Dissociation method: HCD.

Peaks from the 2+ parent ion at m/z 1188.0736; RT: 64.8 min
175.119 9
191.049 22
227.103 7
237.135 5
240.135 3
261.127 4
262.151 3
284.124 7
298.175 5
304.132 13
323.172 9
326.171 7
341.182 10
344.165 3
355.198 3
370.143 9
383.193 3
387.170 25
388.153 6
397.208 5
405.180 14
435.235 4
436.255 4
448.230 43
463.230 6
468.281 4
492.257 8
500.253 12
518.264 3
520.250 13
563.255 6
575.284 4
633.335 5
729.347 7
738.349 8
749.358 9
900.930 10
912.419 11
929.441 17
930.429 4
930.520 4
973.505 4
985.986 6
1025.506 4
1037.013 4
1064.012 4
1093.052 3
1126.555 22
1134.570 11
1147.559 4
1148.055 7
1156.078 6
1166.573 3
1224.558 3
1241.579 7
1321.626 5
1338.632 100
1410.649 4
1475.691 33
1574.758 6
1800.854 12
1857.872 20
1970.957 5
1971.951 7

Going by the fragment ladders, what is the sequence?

A precursor at m/z 1188.0736 with charge 2+ means a neutral mass of 2374.133 Da.

Stepping through the y ions from the C-terminus, beginning from water plus a proton (19.018):
y1 175.119: +156.101 = R
y2 262.151: +87.032 = S
y3 448.230: +186.079 = W
y4 563.255: +115.025 = D
y6 749.358: +186.103 = tentatively S + V, order unknown
y7 912.419: +163.061 = Y
y8 1025.506: +113.087 = L/I
y9 1126.555: +101.049 = T
y10 1241.579: +115.024 = D
y11 1338.632: +97.053 = P
y12 1475.691: +137.059 = H
y13 1574.758: +99.067 = V
y15 1800.854: +226.096 = tentatively E + P, order unknown
y16 1857.872: +57.018 = G
y17 1970.957: +113.085 = L/I
How far from the last y ion to MH+? 404.18 = an unread stretch

b-ion series, N-terminus onward, starting at 1.007 (a proton):
b1 191.049: +190.042 = M(+15.99) with the terminal +43.01
b2 304.132: +113.083 = L/I
b3 405.180: +101.048 = T
b4 518.264: +113.084 = L/I
b5 575.284: +57.020 = G
b(n) 1134.570: +559.286 = an unread stretch

Reading, N- to C-terminus: [Carbamyl]-M[Oxidation]LTLG{226.096}VHPDTLY{186.103}DWSR (unresolved stretches are given as masses). Leu and Ile weigh the same, so both are written L.

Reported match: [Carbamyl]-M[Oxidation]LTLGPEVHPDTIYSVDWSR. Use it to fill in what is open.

PE accounts for the 226.096 gap (calc. 226.095).
SV accounts for the 186.103 gap (calc. 186.100).
Its calculated mass is 2374.126 Da, and the precursor gives 2374.133.

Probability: 99%
Fragment assignments:
  175.12 y_1
  262.15 y_2
  448.23 y_3
  563.26 y_4
  749.36 y_6
  912.42 y_7
  1025.51 y_8
  1126.56 y_9
  1241.58 y_10
  1338.63 y_11
  1475.69 y_12
  738.35 y_12^2
  1574.76 y_13
  1800.85 y_15
  900.93 y_15^2
  1857.87 y_16
  929.44 y_16^2
  1970.96 y_17
  985.99 y_17^2
  1093.05 y_19^2
  191.05 b_1
  304.13 b_2
  405.18 b_3
  518.26 b_4
  575.28 b_5
  1134.57 b_10
  1224.56 y_10-NH3
  729.35 y_12-H2O^2
  240.14 b_2-CH4SO
  341.18 b_3-CH4SO
  387.17 b_3-H2O
  500.25 b_4-H2O
  973.51 b_9-CH4SO
  1156.08 parent-CH4SO^2
  227.10 internal PE
  237.14 internal VH
  284.12 internal GPE
  326.17 internal PEV
  383.19 internal GPEV
  397.21 internal LGPE
  463.23 internal PEVH
  1971.95 y_17 isotope